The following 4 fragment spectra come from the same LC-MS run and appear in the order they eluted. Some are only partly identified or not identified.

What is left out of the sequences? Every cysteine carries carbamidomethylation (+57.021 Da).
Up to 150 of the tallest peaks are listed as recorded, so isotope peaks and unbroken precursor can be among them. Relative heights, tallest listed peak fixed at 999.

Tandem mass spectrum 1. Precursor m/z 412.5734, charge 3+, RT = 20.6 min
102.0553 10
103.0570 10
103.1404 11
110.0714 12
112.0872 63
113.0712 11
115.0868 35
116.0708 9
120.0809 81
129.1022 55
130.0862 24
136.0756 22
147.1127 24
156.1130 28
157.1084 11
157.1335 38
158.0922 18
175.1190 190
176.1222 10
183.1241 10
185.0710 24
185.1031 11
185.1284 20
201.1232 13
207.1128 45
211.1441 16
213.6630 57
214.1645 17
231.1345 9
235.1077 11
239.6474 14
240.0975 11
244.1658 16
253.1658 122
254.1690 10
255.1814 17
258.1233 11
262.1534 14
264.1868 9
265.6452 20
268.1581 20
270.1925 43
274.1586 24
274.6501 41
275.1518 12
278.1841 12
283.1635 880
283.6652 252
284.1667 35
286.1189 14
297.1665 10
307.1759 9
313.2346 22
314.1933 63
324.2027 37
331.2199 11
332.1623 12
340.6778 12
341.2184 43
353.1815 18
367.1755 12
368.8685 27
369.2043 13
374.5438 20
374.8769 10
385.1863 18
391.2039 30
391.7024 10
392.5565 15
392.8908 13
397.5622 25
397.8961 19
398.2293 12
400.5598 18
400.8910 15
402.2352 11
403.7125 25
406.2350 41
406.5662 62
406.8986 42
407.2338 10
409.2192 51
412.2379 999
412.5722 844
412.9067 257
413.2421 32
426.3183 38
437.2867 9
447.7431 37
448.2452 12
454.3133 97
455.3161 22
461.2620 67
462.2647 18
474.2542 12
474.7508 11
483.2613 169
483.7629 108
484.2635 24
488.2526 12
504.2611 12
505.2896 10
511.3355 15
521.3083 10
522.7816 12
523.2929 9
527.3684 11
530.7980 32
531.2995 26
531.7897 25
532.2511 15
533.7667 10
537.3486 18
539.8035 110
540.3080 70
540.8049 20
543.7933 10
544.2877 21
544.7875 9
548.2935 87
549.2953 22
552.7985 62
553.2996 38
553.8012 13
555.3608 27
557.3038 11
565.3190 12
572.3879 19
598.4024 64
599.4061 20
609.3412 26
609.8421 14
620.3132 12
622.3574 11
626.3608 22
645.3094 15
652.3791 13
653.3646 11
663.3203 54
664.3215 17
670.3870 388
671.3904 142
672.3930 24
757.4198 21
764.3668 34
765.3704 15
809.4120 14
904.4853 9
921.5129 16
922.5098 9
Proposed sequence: LRALTDSFRR picked at isotope +1, probability 0.99
Elemental formula: C53H91N19O15; Bond coverage: 9 of 9; Residues the ladder does not order: none
Matched peaks: y1 = 175.12 | y2 = 331.22 | y3^2 = 239.65 | y4 = 565.32 | y4^2 = 283.16 | y5^2 = 340.68 | y6^2 = 391.20 | y7^2 = 447.74 | y8^2 = 483.26 | y9^3 = 374.54 | b2 = 270.19 | b4 = 454.31 | b5 = 555.36 | b5^2 = 278.18 | b6 = 670.39 | b7 = 757.42 | b8 = 904.49 | b9^2 = 530.80 | y1-18 = 157.11 | y1-17 = 158.09 | y2-17 = 314.19 | y3-17 = 461.26 | y3-17^2 = 231.13 | y4-17 = 548.29 | y4-18^2 = 274.16 | y4-17^2 = 274.65 | y5-17 = 663.32 | y5-17^2 = 332.16 | y6-17 = 764.37 | y8-18^2 = 474.25 | y9-17^2 = 552.80 | b2-17 = 253.17 | b3-17 = 324.20 | b4-17 = 437.29 | b5-18 = 537.35 | b6-18 = 652.38 | b6-17 = 653.36 | a3 = 313.23 | a4 = 426.32 | a5 = 527.37 | precursor-18^3 = 406.24 | precursor-17^3 = 406.57 | precursor^3 = 412.24 | internal AL-28 = 157.13 | internal AL = 185.13 | internal SF-28 = 207.11 | internal SF = 235.11 | imm. R-17 = 112.09 | imm. F = 120.08 | y1 13C = 176.12 | b2-17 13C = 254.17 | y4-17^2 13C = 275.15 | y4^2 13C = 283.67 | y4^2 13C2 = 284.17 | y9^3 13C = 374.88 | y6^2 13C = 391.70 | precursor-17^3 13C = 406.90 | precursor-17^3 13C2 = 407.23 | precursor^3 13C = 412.57 | precursor^3 13C2 = 412.91 | precursor^3 13C3 = 413.24 | y7^2 13C = 448.25 | b4 13C = 455.32 | y3-17 13C = 462.26 | y8^2 13C = 483.76 | y8^2 13C2 = 484.26 | b9^2 13C = 531.30 | y4-17 13C = 549.30 | y9-17^2 13C = 553.30 | y9-17^2 13C2 = 553.80 | y5-17 13C = 664.32 | b6 13C = 671.39 | b6 13C2 = 672.39 | y6-17 13C = 765.37

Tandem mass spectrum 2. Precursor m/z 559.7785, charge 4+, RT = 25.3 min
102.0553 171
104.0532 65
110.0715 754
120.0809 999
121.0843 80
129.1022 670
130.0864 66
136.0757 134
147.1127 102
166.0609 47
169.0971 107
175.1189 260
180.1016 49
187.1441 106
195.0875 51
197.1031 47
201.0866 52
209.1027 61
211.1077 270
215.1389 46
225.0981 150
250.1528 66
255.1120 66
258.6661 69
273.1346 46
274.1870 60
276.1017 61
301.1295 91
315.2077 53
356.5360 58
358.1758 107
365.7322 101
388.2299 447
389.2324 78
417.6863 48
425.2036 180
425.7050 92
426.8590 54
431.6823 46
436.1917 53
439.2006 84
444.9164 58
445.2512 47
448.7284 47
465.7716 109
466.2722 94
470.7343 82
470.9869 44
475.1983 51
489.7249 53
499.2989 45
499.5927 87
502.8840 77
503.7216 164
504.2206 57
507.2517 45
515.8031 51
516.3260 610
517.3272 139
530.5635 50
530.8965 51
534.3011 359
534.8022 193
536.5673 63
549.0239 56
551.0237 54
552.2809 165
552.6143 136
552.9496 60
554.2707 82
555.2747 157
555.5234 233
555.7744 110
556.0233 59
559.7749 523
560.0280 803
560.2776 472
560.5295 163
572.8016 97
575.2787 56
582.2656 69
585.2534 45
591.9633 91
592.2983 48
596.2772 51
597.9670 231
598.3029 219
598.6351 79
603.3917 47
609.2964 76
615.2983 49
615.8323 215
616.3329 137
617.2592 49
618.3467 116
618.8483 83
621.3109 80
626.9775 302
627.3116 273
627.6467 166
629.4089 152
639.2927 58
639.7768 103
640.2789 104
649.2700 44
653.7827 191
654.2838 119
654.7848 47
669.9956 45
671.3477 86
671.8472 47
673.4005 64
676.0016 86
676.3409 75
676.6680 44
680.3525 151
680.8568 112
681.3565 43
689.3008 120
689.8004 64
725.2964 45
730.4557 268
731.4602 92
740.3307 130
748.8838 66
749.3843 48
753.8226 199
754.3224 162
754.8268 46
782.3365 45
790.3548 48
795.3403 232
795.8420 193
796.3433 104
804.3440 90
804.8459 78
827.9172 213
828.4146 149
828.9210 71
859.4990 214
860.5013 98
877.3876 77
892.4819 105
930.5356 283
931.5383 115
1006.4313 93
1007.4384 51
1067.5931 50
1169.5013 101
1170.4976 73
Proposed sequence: LN(-nh3)FSHGTHEYHAETIKNVR, probability 0.70
Matched peaks: y1 = 175.12 | y2 = 274.19 | y3 = 388.23 | y4 = 516.33 | y4^2 = 258.67 | y5 = 629.41 | y5^2 = 315.21 | y6 = 730.46 | y6^2 = 365.73 | y7 = 859.50 | y8 = 930.54 | y8^2 = 465.77 | y9 = 1067.59 | y9^2 = 534.30 | y9^3 = 356.54 | y10^2 = 615.83 | y11^2 = 680.35 | y12^2 = 748.88 | y12^3 = 499.59 | y14^2 = 827.92 | y14^3 = 552.28 | y15^3 = 597.97 | y16^3 = 626.98 | y17^3 = 676.00 | y17^4 = 507.25 | b2 = 211.11 | b3 = 358.18 | b5 = 582.27 | b6 = 639.29 | b7 = 740.33 | b8 = 877.39 | b8^2 = 439.20 | b9 = 1006.43 | b9^2 = 503.72 | b10 = 1169.50 | b10^2 = 585.25 | b11^2 = 653.78 | b11^3 = 436.19 | b12^2 = 689.30 | b13^2 = 753.82 | b13^3 = 502.88 | b14^2 = 804.34 | b14^3 = 536.57 | y4-17 = 499.30 | y4-17^2 = 250.15 | y11-18^2 = 671.35 | b14-18^2 = 795.34 | a5 = 554.27 | precursor-18^4 = 555.27 | precursor-17^4 = 555.52 | precursor^4 = 559.77 | internal TI-28 = 187.14 | internal HG = 195.09 | internal SH-28 = 197.10 | internal AE = 201.09 | internal HA = 209.10 | internal TI = 215.14 | internal SH = 225.10 | internal YH-28 = 273.13 | internal YH = 301.13 | imm. E = 102.06 | imm. H = 110.07 | imm. F = 120.08 | imm. Y = 136.08 | imm. F 13C = 121.08 | y3 13C = 389.23 | y8^2 13C = 466.27 | b9^2 13C = 504.22 | y4 13C = 517.33 | y9^2 13C = 534.80 | y14^3 13C = 552.61 | y14^3 13C2 = 552.95 | precursor-17^4 13C = 555.77 | precursor-17^4 13C2 = 556.02 | precursor^4 13C = 560.03 | precursor^4 13C2 = 560.28 | precursor^4 13C3 = 560.53 | y15^3 13C = 598.30 | y15^3 13C2 = 598.64 | y10^2 13C = 616.33 | y16^3 13C = 627.31 | y16^3 13C2 = 627.65 | b11^2 13C = 654.28 | b11^2 13C2 = 654.78 | y11-18^2 13C = 671.85 | y17^3 13C = 676.34 | y11^2 13C = 680.86 | y11^2 13C2 = 681.36 | b12^2 13C = 689.80 | y6 13C = 731.46 | y12^2 13C = 749.38 | b13^2 13C = 754.32 | b13^2 13C2 = 754.83 | b14-18^2 13C = 795.84 | b14-18^2 13C2 = 796.34 | b14^2 13C = 804.85 | y14^2 13C = 828.41 | y14^2 13C2 = 828.92 | y7 13C = 860.50 | y8 13C = 931.54 | b9 13C = 1007.44 | b10 13C = 1170.50

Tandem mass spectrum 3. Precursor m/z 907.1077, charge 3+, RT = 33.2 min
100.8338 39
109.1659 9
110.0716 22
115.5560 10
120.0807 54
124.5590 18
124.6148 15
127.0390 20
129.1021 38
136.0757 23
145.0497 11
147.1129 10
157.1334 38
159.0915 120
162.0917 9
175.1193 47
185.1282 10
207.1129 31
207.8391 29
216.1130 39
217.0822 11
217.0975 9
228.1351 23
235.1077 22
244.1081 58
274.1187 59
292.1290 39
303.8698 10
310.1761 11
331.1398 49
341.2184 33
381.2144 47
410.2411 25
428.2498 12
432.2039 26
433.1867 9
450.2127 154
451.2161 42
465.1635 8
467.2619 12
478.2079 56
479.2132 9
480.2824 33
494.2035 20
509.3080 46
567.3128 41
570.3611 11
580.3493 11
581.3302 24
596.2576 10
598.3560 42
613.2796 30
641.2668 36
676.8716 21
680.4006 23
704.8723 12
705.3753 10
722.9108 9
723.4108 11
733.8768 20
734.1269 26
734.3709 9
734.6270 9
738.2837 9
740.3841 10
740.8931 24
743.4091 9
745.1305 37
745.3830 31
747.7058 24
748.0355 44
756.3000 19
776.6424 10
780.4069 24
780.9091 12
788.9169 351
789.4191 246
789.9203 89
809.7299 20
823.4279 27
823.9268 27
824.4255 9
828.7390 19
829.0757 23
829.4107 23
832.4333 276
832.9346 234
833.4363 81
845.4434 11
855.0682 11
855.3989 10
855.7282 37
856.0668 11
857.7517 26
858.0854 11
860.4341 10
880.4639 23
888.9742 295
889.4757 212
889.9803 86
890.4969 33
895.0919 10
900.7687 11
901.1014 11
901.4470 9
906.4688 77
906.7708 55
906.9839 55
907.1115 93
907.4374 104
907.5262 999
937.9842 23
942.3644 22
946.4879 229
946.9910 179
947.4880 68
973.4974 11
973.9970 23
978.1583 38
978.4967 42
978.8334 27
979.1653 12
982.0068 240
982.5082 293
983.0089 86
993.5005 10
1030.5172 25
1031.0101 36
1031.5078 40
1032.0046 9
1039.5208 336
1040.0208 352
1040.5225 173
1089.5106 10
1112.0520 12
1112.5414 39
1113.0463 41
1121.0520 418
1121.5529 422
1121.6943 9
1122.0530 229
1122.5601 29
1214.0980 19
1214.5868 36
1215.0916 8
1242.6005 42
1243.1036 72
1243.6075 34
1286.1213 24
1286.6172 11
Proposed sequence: FSGWYDADLSPAGHEEAKRGGQALR picked at isotope +1, probability 0.99
Elemental formula: C119H176N36O38; Bond coverage: 13 of 24; Residues the ladder does not order: G13-L24
Matched peaks: y1 = 175.12 | y13^2 = 704.87 | y14^2 = 740.38 | y15^2 = 788.92 | y16^2 = 832.43 | y17^2 = 888.97 | y18^2 = 946.49 | y19^2 = 982.01 | y20^2 = 1039.52 | y21^2 = 1121.05 | y22^2 = 1214.10 | y22^3 = 809.73 | y23^2 = 1242.60 | y23^3 = 828.74 | y24^2 = 1286.12 | y24^3 = 857.75 | b2 = 235.11 | b3 = 292.13 | b4 = 478.21 | b5 = 641.27 | b6 = 756.30 | b8 = 942.36 | y15-17^2 = 780.41 | y16-18^2 = 823.43 | y17-17^2 = 880.46 | y18-17^2 = 937.98 | y19-17^2 = 973.50 | y20-18^2 = 1030.52 | y20-17^2 = 1031.01 | y21-18^2 = 1112.05 | y21-17^2 = 1112.54 | b2-18 = 217.10 | b3-18 = 274.12 | b6-18 = 738.28 | a2 = 207.11 | a4 = 450.21 | a5 = 613.28 | precursor-18^3 = 900.77 | precursor^3 = 906.77 | internal AL-28 = 157.13 | internal AL = 185.13 | internal GW-28 = 216.11 | internal GW = 244.11 | internal SGW = 331.14 | internal YDAD = 465.16 | internal SGWY = 494.20 | imm. H = 110.07 | imm. F = 120.08 | imm. Y = 136.08 | imm. W = 159.09 | a4 13C = 451.22 | b4 13C = 479.21 | y13^2 13C = 705.38 | y15-17^2 13C = 780.91 | y15^2 13C = 789.42 | y15^2 13C2 = 789.92 | y16-18^2 13C = 823.93 | y16-18^2 13C2 = 824.43 | y23^3 13C = 829.08 | y23^3 13C2 = 829.41 | y16^2 13C = 832.93 | y16^2 13C2 = 833.44 | y24^3 13C = 858.09 | y17^2 13C = 889.48 | y17^2 13C2 = 889.98 | precursor-18^3 13C = 901.10 | precursor^3 13C = 907.11 | y18^2 13C = 946.99 | y18^2 13C2 = 947.49 | y19-17^2 13C = 974.00 | y19^2 13C = 982.51 | y19^2 13C2 = 983.01 | y20-17^2 13C = 1031.51 | y20-17^2 13C2 = 1032.00 | y20^2 13C = 1040.02 | y20^2 13C2 = 1040.52 | y21-17^2 13C = 1113.05 | y21^2 13C = 1121.55 | y21^2 13C2 = 1122.05 | y21^2 13C3 = 1122.56 | y23^2 13C = 1243.10 | y23^2 13C2 = 1243.61 | y24^2 13C = 1286.62

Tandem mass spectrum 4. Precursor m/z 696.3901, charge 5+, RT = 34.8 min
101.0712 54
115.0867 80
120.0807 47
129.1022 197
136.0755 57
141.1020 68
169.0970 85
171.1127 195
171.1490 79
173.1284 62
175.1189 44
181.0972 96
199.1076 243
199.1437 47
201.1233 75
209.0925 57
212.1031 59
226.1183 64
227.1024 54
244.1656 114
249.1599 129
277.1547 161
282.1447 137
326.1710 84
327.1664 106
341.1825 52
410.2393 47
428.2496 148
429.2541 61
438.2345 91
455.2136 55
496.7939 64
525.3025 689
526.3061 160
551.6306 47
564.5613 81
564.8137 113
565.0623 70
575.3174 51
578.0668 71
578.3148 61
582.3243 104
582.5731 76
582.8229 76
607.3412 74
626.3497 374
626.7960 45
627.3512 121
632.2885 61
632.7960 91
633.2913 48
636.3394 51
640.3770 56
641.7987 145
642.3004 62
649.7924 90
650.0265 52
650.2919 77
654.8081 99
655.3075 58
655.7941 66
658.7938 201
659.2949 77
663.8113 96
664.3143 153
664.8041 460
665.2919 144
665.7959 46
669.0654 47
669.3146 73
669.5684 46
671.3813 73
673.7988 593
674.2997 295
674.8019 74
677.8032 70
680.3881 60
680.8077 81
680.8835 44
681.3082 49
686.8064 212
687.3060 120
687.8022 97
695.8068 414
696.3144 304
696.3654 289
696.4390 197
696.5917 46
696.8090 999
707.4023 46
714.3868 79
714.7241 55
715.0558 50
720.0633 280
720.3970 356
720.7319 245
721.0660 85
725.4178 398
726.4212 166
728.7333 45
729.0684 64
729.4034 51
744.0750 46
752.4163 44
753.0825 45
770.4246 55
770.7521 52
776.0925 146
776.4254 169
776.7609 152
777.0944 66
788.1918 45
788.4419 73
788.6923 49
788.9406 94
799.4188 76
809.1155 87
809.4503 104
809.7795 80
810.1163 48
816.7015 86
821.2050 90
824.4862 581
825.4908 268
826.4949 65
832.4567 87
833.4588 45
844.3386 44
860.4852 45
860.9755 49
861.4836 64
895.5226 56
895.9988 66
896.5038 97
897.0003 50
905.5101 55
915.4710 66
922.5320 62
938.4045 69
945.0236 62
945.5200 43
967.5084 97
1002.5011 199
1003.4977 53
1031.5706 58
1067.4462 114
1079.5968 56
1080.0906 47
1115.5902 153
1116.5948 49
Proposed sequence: GAPTPPAATPPSLKGGLATPPHKGAPNPAVVTPPSPK picked at isotope +2, probability 0.90
Elemental formula: C158H255N43O45; Bond coverage: 11 of 36; Residues the ladder does not order: G1-P3, P5-T19, P20-N27, P34-S35, P36-K37
Matched peaks: y2 = 244.17 | y4 = 428.25 | y5 = 525.30 | y6 = 626.35 | y7 = 725.42 | y8 = 824.49 | y9 = 895.52 | y10^2 = 496.79 | y18^2 = 896.00 | b3 = 226.12 | b4 = 327.17 | y1-18 = 129.10 | y4-18 = 410.24 | y7-18 = 707.40 | a2 = 101.07 | internal PPS = 282.14 | internal PAAT = 341.18 | internal PPAAT = 438.23 | y4 13C = 429.25 | y5 13C = 526.31 | y6 13C = 627.35 | y7 13C = 726.42 | y8 13C = 825.49 | y8 13C2 = 826.49 | y18^2 13C = 896.50 | y18^2 13C2 = 897.00

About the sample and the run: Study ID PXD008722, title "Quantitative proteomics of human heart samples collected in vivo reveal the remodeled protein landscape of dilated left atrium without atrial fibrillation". Sample organism: Homo sapiens. The sample was digested using trypsin. These are HCD spectra acquired on Q Exactive.